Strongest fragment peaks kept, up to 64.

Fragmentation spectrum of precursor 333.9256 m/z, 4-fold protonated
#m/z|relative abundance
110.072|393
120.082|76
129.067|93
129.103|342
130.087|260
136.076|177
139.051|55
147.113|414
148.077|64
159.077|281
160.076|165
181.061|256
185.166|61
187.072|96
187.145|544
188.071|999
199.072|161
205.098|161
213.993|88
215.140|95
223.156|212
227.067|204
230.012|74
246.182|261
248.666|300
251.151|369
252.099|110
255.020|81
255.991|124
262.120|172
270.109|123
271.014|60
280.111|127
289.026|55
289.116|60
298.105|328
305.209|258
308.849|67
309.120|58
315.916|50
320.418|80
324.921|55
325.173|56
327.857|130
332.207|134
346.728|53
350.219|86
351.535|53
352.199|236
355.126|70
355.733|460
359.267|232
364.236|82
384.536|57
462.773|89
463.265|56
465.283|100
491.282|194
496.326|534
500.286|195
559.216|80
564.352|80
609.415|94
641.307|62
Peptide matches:
1) EDAGSYTLHIVK [0.99]
Modified residues: none; Calculated monoisotopic mass: 1331.6721 Da; Precursor error: +0.9 ppm; Protein: Pregnancy-specific beta-1-glycoprotein 3 (PSG3, Q16557); Location: 115-126
Peak annotations: {"110.072": "H immonium", "129.103": "y1-18", "130.087": "y1-17", "136.076": "Y immonium", "147.113": "y1", "227.067": "b2-18", "246.182": "y2", "248.666": "y4^2", "298.105": "b3-18", "305.209": "y5^2", "346.728": "y6-18^2", "350.219": "internal-HIV", "352.199": "internal-TLH", "355.126": "b4-18", "355.733": "y6^2", "359.267": "y3", "364.236": "internal-LHI", "465.283": "internal-TLHI", "496.326": "y4", "500.286": "y9-18^2", "609.415": "y5"}

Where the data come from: The sample was sourced from Homo sapiens. The proteins were cleaved with trypsin. Acquired with HCD fragmentation.